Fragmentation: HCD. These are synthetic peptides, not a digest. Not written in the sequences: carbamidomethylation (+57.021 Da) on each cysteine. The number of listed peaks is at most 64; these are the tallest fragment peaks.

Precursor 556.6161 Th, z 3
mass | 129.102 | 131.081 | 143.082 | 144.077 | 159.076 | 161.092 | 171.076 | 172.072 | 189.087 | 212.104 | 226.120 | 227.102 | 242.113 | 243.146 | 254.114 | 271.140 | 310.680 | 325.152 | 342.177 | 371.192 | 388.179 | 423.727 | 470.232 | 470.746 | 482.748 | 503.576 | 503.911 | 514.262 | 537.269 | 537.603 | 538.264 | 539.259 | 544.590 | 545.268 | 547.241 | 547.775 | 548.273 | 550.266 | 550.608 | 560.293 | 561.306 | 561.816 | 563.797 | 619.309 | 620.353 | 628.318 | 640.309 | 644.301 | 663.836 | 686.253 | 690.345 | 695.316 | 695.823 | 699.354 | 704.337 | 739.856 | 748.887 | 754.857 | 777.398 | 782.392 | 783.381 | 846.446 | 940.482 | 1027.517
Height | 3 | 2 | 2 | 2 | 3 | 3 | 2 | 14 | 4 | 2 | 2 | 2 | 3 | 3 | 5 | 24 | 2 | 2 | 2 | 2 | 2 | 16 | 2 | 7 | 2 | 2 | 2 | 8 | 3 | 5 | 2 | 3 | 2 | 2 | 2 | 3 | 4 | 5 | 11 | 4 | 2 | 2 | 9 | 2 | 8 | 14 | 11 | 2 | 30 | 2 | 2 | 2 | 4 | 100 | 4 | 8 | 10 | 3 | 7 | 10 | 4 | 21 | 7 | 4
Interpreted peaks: y5 = 644.301, y8 +PAK = 940.482, y8^2 = 470.746, y9 +S = 1027.517, y9^2 = 514.262, y10^2 +V = 563.797, y11^2 +E = 628.318, y12^2 +A = 663.836, y13^2 +A = 699.354, y14^2 +V = 748.887, y15^2 +G = 777.398, b2 +NG = 172.072, b3 +V = 271.140, b4 +A = 342.177, y11-H2O^2 = 619.309, y13-H2O^2 = 690.345, b3-NH3 = 254.114, b4-NH3 = 325.152, a2 = 144.077, a3 = 243.146, precursor-H2O^3 = 550.608, internal-AA = 143.082, internal-NP = 212.104, internal-VAAE = 371.192
Peptide matches:
1) NGVAAEVSPAKEENPR (99%)
Modifications: none
Calculated mass: 1666.8275 Da
Order not fixed by the main ion series: P9-K11, E12-R16